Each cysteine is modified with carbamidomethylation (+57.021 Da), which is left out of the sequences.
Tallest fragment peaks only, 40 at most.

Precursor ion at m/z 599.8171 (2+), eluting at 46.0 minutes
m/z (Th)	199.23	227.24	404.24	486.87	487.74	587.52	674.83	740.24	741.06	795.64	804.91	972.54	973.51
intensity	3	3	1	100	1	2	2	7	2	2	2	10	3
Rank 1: LLPGDWICPK 60%
Peak identities: {"404.24": "y3+ +CPK", "972.54": "y8+", "486.87": "y8++", "795.64": "b7+", "199.23": "a2+", "973.51": "y8+ isotope"}

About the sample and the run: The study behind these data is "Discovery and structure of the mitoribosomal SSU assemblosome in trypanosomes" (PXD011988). Taxon: Trypanosoma brucei brucei TREU927. The sample: strain: TREU927; material: affinity-purified mitoribosomal small subunit assembly intermediate. The peptides result from digestion with trypsin. Instrument | LTQ Orbitrap Elite. Fragment masses are of low resolution, good to about 0.5 m/z.